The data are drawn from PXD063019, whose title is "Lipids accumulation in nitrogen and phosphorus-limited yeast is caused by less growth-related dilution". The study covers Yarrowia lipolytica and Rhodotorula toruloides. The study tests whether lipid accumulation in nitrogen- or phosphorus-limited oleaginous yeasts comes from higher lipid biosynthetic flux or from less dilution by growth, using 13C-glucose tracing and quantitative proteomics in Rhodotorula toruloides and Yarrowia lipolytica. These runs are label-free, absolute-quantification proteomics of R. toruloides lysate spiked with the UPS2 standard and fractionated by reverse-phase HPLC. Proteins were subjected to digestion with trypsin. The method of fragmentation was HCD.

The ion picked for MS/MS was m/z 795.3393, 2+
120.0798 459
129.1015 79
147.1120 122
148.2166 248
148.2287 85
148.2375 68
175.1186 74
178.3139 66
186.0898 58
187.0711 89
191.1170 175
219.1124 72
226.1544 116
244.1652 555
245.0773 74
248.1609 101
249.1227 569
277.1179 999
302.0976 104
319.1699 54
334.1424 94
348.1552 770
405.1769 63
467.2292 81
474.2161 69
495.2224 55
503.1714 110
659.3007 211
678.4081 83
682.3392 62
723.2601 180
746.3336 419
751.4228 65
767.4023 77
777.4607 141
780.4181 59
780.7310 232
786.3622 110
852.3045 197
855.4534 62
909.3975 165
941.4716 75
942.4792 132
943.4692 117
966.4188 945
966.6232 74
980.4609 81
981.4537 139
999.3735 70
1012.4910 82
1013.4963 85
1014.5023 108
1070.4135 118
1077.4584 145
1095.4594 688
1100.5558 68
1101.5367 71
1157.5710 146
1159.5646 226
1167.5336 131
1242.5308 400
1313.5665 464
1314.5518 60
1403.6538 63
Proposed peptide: FEAFEGYSGQDDPK - very strong
Molecular formula: C71H96N16O26; Matched intensity: 65%; Backbone bonds with an ion: 10 of 13; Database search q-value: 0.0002; Stretches of unproven order: F1-E2, G9-Q10
Fragment assignments: imm(F) (120.0798), y1-H2O+ (129.1015), y1+ (147.1120), internal EG (187.0711), internal AF-CO (191.1170), internal AF (219.1124), y2-H2O+ (226.1544), y2+ (244.1652), a2+ (249.1227), b2+ (277.1179), internal FEG (334.1424), b3+ (348.1552), internal AFEG (405.1769), a4+ (467.2292), y4+ (474.2161), b4+ (495.2224), y6+ (659.3007), y7+ (746.3336), y8+ (909.3975), y9+ (966.4188), y10-H2O+ (1077.4584), y10+ (1095.4594), y11+ (1242.5308), y12+ (1313.5665)